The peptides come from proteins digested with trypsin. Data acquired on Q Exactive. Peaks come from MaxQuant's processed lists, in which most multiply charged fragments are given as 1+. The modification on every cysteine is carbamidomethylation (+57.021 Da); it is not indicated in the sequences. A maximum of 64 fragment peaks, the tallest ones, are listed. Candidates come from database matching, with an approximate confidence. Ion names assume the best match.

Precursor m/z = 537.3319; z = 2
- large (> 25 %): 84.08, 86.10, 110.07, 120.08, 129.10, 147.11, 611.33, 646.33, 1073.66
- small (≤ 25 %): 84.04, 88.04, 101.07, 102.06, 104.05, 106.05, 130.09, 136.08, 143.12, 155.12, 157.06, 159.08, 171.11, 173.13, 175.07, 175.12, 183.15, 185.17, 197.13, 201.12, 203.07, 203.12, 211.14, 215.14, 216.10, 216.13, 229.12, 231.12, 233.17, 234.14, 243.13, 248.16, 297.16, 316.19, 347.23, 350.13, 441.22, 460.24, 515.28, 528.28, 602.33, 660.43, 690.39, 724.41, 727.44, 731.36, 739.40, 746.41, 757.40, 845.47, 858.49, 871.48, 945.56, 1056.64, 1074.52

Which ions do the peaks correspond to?
147.11 is y1+ | 234.14 is y2+ | 347.23 is y3+ | 660.43 is y6+ | 945.56 is y9+ | 727.44 is b7+ | 129.10 is y1-H2O+ | 130.09 is y1-NH3+ | 216.13 is y2-H2O+ | 84.08 is K-NH3 immonium | 86.10 is L/I immonium | 88.04 is D immonium

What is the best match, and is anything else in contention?
1. KGDILTVISK | near certain

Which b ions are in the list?
b7.